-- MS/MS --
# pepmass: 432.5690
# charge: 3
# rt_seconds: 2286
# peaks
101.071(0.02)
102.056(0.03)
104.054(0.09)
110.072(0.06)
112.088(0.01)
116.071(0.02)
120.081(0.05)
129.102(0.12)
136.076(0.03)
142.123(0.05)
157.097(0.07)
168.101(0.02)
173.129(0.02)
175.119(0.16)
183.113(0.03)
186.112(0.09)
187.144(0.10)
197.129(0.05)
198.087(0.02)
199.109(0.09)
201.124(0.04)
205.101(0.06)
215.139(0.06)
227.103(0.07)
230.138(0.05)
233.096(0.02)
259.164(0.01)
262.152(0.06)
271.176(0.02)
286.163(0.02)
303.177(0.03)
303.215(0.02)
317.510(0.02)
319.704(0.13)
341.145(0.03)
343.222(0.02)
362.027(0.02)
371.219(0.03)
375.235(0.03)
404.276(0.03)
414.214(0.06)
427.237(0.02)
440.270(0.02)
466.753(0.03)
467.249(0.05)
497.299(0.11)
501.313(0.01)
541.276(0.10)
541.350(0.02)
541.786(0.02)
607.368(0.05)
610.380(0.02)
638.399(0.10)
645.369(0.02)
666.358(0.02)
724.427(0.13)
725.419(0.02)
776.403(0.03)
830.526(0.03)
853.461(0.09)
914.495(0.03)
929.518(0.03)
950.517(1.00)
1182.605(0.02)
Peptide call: ITMPENLGHKR (99%)
Modified residues: none
Elemental formula: C55H94N18O16S
Precursor mass error: +2.8 ppm
From protein: Oxysterol-binding protein 1 (OSBP, P22059)
Neutral mass: 1294.685 Da
Order taken from the database: none
Matched peaks:
950.52 → y8
175.12 → y1
724.43 → y6
497.30 → y4
187.14 → a2
541.28 → y9²⁺
199.11 → int PE-CO
104.05 → imm. M
853.46 → y7
227.10 → int PE
110.07 → imm. H
205.10 → int TM-CO
215.14 → b2
197.13 → b2-H2O
467.25 → y8-NH3²⁺
341.15 → int PEN
102.06 → imm. E
466.75 → y8-H2O²⁺
427.24 → y7²⁺
303.22 → y2
1182.61 → y10
610.38 → y5
317.51 → y8³⁺
440.27 → y3
233.10 → int TM
112.09 → imm. R-NH3

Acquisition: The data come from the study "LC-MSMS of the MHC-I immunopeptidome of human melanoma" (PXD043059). Sample: Homo sapiens. Conditions of this sample: extract: MHC class I immunoprecipitated peptides. Measurement was carried out with no protease digestion. Instrument = orbitrap.